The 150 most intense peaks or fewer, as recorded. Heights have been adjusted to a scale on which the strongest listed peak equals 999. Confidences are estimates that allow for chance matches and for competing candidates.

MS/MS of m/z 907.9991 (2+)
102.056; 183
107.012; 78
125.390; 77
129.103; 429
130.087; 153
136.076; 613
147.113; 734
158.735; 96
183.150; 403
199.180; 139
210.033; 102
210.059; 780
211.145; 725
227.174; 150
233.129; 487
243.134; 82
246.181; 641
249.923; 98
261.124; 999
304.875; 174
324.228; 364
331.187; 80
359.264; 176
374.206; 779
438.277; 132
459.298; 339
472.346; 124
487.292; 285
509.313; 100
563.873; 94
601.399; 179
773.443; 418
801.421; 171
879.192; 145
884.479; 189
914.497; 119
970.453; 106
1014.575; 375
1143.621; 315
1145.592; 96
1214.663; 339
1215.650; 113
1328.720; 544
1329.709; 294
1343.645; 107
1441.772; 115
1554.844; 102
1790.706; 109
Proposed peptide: YPLLNAEIQGDELIVK (confidence 0.99)
Modifications: none
Elemental formula: C83H135N19O26
Monoisotopic mass: 1813.9826 Da
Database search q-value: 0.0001
Protein's organism: Bacillus subtilis
Residues the ladder does not order: Y1-P2, G10-D11
Assignments:
mz,ion
102.056,E immonium
129.103,y1-18
130.087,y1-17
136.076,Y immonium
147.113,y1
183.150,PL-28 internal
199.180,LL-28 internal
211.145,PL internal
227.174,LL internal
233.129,a2
243.134,EI internal
246.181,y2
261.124,b2
324.228,PLL internal
359.264,y3
374.206,b3
459.298,a4
472.346,y4
487.292,b4
601.399,y5
773.443,y7
801.421,b7
884.479,y8-17
914.497,b8
1014.575,y9
1143.621,y10
1214.663,y11
1328.720,y12
1343.645,b12
1441.772,y13
1554.844,y14

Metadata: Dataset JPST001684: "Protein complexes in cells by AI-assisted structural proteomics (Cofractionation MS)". Sample from Bacillus subtilis subsp. subtilis str. 168. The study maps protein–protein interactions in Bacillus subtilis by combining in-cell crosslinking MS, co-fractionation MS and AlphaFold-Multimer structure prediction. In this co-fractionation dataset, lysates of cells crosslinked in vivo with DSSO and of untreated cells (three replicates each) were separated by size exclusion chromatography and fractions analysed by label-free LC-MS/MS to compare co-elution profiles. Conditions of this sample: strain: 168. For digestion, trypsin was used. Instrument used: Q Exactive.